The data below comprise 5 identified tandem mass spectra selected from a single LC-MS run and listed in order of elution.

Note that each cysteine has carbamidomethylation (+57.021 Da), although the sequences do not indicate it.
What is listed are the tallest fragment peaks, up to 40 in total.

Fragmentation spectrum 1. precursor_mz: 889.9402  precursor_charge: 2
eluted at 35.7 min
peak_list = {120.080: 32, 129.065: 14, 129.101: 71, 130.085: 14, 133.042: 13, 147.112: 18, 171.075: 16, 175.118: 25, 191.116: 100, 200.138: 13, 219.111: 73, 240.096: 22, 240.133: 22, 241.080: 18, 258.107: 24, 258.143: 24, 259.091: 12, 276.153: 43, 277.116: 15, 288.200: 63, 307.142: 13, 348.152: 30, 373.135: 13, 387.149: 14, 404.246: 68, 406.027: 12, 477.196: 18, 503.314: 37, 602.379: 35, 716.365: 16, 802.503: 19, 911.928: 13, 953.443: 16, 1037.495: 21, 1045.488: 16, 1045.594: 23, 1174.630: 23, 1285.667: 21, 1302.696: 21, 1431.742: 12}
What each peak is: 147.11 is y1 +K; 276.15 is y2 +E; 404.25 is y3 +K; 503.31 is y4 +V; 602.38 is y5 +V; 802.50 is y7 +TV; 1045.59 is y9 +NE; 1174.63 is y10 +E; 1302.70 is y11 +Q; 1431.74 is y12 +E; 716.37 is y12²⁺; 219.11 is b2 +AF; 348.15 is b3 +E; 477.20 is b4 +E; 129.10 is y1-H2O; 130.09 is y1-NH3; 258.14 is y2-H2O; 1285.67 is y11-NH3; 191.12 is a2; 240.10 is int EQ-H2O; 241.08 is int EE-H2O; 258.11 is int EQ; 259.09 is int EE; 277.12 is int FE; 373.14 is int ENE; 387.15 is int EEQ; 120.08 is imm F
Leading candidate: AFEEQENETVVVKEK, probability 0.99
Theoretical neutral mass: 1777.8734 Da; Explained intensity: 76%

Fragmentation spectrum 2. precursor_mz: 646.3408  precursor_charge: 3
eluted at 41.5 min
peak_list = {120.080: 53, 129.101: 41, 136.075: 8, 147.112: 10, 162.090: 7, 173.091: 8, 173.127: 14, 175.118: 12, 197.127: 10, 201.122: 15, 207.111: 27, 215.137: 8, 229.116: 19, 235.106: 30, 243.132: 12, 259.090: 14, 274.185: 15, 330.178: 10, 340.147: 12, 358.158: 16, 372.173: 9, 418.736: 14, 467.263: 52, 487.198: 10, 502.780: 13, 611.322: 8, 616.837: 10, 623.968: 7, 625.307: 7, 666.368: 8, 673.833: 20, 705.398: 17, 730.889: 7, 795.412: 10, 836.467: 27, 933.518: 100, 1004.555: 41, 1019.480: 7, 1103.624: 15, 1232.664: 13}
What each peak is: 175.12 is y1 +R; 274.19 is y2 +V; 611.32 is y5 +AHE; 836.47 is y7 +PK; 418.74 is y7²⁺; 933.52 is y8 +P; 467.26 is y8²⁺; 1004.56 is y9 +A; 502.78 is y9²⁺; 1103.62 is y10 +V; 1232.66 is y11 +E; 616.84 is y11²⁺; 666.37 is y12²⁺ +V; 730.89 is y13²⁺ +E; 795.41 is y14²⁺ +E; 235.11 is b2 +FS; 330.18 is b3-H2O; 207.11 is a2; 173.13 is int SI-CO; 201.12 is int SI; 215.14 is int IE-CO; 229.12 is int EV; 243.13 is int IE; 259.09 is int EE; 340.15 is int EEV-H2O; 358.16 is int EEV; 372.17 is int IEE; 487.20 is int EEVE; 120.08 is imm F
Leading candidate: FSIEEVEVAPPKAHEVR, probability 0.99
Theoretical neutral mass: 1936.0054 Da; Explained intensity: 81%

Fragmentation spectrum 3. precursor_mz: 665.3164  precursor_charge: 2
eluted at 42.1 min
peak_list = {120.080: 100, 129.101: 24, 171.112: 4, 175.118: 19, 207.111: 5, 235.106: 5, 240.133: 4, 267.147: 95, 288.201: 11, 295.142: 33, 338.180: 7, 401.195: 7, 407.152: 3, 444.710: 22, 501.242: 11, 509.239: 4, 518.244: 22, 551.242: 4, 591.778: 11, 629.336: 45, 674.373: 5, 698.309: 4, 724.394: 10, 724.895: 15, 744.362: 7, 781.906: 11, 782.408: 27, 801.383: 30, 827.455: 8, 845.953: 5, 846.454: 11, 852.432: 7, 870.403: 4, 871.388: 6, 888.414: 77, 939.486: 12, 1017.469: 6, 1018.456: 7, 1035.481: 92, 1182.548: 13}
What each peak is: 175.12 is y1 +R; 338.18 is y2 +Y; 501.24 is y3 +Y; 629.34 is y4 +K; 744.36 is y5 +D; 801.38 is y6 +G; 401.20 is y6²⁺; 888.41 is y7 +S; 444.71 is y7²⁺; 1035.48 is y8 +F; 518.24 is y8²⁺; 1182.55 is y9 +F; 591.78 is y9²⁺; 295.14 is b2 +FF; 870.40 is y7-H2O; 871.39 is y7-NH3; 1017.47 is y8-H2O; 1018.46 is y8-NH3; 509.24 is y8-H2O²⁺; 267.15 is a2; 207.11 is int FS-CO; 235.11 is int FS; 407.15 is int FSGD; 120.08 is imm F
Leading candidate: FFFSGDKYYR, probability 0.99
Theoretical neutral mass: 1328.6190 Da; Explained intensity: 80%

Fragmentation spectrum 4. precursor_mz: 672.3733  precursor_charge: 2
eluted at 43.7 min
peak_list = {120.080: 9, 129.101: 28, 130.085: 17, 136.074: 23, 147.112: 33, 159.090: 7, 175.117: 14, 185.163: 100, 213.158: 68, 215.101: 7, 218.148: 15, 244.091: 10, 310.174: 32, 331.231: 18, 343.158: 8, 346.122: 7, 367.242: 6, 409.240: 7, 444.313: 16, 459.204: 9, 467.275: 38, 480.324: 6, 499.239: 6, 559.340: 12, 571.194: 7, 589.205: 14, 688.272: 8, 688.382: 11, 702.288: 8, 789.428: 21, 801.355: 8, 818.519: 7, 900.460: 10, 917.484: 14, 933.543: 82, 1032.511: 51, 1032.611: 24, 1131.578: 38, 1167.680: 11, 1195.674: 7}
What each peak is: 147.11 is y1 +K; 218.15 is y2 +A; 331.23 is y3 +L; 444.31 is y4 +I; 559.34 is y5 +D; 688.38 is y6 +E; 789.43 is y7 +T; 917.48 is y8 +Q; 1032.51 is y9 +D; 1131.58 is y10 +V; 213.16 is b2 +VL; 129.10 is y1-H2O; 130.09 is y1-NH3; 900.46 is y8-NH3; 409.24 is b4-H2O; 185.16 is a2; 215.10 is int VD; 244.09 is int DQ; 343.16 is int VDQ; 346.12 is int TED; 459.20 is int TEDI
Leading candidate: VLVDQTEDILAK, probability 0.99
Theoretical neutral mass: 1342.7344 Da; Explained intensity: 61%

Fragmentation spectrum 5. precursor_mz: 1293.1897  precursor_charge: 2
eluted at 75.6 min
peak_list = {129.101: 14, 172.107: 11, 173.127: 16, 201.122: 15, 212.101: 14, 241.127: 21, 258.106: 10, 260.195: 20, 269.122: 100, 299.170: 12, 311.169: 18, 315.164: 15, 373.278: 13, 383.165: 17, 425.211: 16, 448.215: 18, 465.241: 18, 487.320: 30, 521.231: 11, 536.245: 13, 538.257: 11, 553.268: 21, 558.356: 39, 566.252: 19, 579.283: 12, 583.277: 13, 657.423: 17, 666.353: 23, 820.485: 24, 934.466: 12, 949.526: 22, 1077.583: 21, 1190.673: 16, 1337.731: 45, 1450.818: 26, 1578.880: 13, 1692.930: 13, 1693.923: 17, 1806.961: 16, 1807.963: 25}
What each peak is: 260.20 is y2 +LK; 373.28 is y3 +L; 487.32 is y4 +N; 558.36 is y5 +A; 657.42 is y6 +V; 820.49 is y7 +Y; 949.53 is y8 +E; 1077.58 is y9 +Q; 1190.67 is y10 +L; 1337.73 is y11 +F; 1450.82 is y12 +I; 1578.88 is y13 +Q; 1692.93 is y14 +N; 1806.96 is y15 +N; 201.12 is b2 +SL; 315.16 is b3 +N; 583.28 is b6 +PGN; 129.10 is y1-H2O; 566.25 is b6-NH3; 173.13 is a2; 212.10 is int NP; 258.11 is int QE; 269.12 is int NPG; 299.17 is int ANL; 311.17 is int NPV; 383.17 is int NPGN; 425.21 is int NPVN; 448.22 is int YVAN; 465.24 is int PGNPV; 553.27 is int PVNNQ; 579.28 is int PGNPVN; 666.35 is int PVNNQI; 1693.92 is y14 iso1; 1807.96 is y15 iso1
Leading candidate: SLNPGNPVNNQIFLQEYVANLLK, probability 0.99
Theoretical neutral mass: 2584.3649 Da; Explained intensity: 90%

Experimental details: Biological source: Homo sapiens. Experimental condition: clinical group: histologically normal; time: fetal; material: liver; extract: basic reversed-phase peptide fractionation; method: basic reversed-phase fractionation, LTQ Orbitrap Elite; fraction: 03. Fragmentation was done with HCD.